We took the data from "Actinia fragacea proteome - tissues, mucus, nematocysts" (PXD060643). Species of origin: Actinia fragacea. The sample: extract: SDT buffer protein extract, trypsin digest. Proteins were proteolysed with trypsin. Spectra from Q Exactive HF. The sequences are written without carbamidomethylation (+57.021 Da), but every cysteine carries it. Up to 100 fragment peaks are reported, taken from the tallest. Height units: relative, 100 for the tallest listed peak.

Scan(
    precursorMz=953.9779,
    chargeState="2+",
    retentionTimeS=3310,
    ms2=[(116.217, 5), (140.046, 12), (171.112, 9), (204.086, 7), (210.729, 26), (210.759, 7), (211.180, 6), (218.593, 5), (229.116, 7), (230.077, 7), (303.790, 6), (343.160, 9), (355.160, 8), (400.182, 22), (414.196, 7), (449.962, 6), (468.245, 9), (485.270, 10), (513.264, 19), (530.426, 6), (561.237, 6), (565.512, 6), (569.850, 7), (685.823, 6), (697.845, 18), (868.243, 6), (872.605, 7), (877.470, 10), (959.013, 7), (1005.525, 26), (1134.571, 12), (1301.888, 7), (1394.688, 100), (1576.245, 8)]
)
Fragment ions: 877.470 [y9]; 1005.525 [y11 +GA]; 1134.571 [y12 +E]; 1394.688 [y14 +PY]; 697.845 [y14(2+)]; 171.112 [b2 +AV]; 400.182 [b4 +DN]; 513.264 [b5 +L]; 485.270 [a5]; 230.077 [internal DN]; 343.160 [internal DNL]
Putative IDs:
* AVDNLPYEGAGSSLSSALR: fairly high, 90%
Modified residues: none
Formula: C81H131N23O30
Precursor error: -1.0 ppm
Backbone bonds with an ion: 6 of 18
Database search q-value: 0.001
From protein: Cochlin-like isoform X1 (LOC116287970, A0A6P8H2C5)
Position in protein: 109-127